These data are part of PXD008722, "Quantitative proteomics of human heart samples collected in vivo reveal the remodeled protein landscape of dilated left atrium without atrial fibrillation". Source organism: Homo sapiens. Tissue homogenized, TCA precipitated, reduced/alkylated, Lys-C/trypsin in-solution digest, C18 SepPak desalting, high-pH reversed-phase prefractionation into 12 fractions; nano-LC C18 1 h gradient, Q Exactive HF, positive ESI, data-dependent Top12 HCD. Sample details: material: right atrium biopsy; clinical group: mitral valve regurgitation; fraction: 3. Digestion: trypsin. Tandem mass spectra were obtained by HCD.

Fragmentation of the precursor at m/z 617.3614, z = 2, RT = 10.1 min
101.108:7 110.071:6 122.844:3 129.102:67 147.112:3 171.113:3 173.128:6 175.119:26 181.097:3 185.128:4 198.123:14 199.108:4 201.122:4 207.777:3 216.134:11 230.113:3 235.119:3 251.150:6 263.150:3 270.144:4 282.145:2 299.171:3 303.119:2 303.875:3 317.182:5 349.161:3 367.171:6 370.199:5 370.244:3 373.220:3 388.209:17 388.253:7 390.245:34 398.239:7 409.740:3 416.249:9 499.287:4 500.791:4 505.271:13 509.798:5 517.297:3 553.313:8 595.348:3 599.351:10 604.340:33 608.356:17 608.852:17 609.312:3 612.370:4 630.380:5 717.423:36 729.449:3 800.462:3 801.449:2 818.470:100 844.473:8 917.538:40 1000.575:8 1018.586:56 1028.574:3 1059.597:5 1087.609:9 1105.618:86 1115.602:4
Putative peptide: KSTVTIVDSKR, firm
Chemical formula: C52H96N16O18 | Calculated monoisotopic mass: 1232.7089 Da | Share of listed intensity explained: 78% | Cleavages seen: 9 of 10 | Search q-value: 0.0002 | Neutral mass: 1232.708 Da | Order not shown by the fragments: S9-K10
Ions assigned:
y7	818.470
y10	1105.618
y9	1018.586
y8	917.538
y6	717.423
y3	390.245
y5	604.340
y1	175.119
prec-NH3++	608.852
prec-H2O++	608.356
b2-H2O	198.123
y4	505.271
b2	216.134
y10-H2O	1087.609
b4	416.249
y10++	553.313
y9-H2O	1000.575
b8	844.473
a4	388.253
a1	101.108
b4-H2O	398.239
TV-CO internal	173.128
b10	1059.597
y9++	509.798
b6	630.380
b3	317.182
b2-NH3	199.108
TV internal	201.122
y9-H2O++	500.791
b6-H2O	612.370
b5-H2O	499.287
b3-H2O	299.171
y7++	409.740
y7-H2O	800.462
b7	729.449
y3-NH3	373.220
b5	517.297
y7-NH3	801.449